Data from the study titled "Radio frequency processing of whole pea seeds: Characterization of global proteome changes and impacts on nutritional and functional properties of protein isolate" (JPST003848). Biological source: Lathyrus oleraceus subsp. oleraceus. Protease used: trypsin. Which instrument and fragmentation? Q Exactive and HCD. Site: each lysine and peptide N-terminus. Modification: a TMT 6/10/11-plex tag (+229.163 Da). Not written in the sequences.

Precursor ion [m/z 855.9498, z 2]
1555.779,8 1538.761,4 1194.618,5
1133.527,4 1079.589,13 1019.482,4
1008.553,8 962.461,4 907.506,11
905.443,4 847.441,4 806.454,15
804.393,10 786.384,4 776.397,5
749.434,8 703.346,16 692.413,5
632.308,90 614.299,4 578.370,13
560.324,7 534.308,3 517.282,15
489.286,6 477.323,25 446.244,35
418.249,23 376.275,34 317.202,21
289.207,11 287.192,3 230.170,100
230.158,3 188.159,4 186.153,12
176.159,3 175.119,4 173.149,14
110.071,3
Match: SEADATTGGNTTK
Estimated confidence: confident
Mods: only the fixed ones; Mass error: +0.8 ppm; Cleavages seen: 12 of 12; Protein's organism: Pisum sativum; Observed mass: 1709.885 Da; Order not shown by the fragments: none
Labelled peaks: 230.170 [tag ion]; 289.207 [a1]; 317.202 [b1]; 376.275 [y1]; 418.249 [a2]; 446.244 [b2]; 477.323 [y2]; 489.286 [a3]; 517.282 [b3]; 578.370 [y3]; 614.299 [b4-H2O]; 632.308 [b4]; 692.413 [y4]; 703.346 [b5]; 749.434 [y5]; 776.397 [a6]; 786.384 [b6-H2O]; 804.393 [b6]; 806.454 [y6]; 847.441 [p-NH3(2+)]; 905.443 [b7]; 907.506 [y7]; 962.461 [b8]; 1008.553 [y8]; 1019.482 [b9]; 1079.589 [y9]; 1133.527 [b10]; 1194.618 [y10]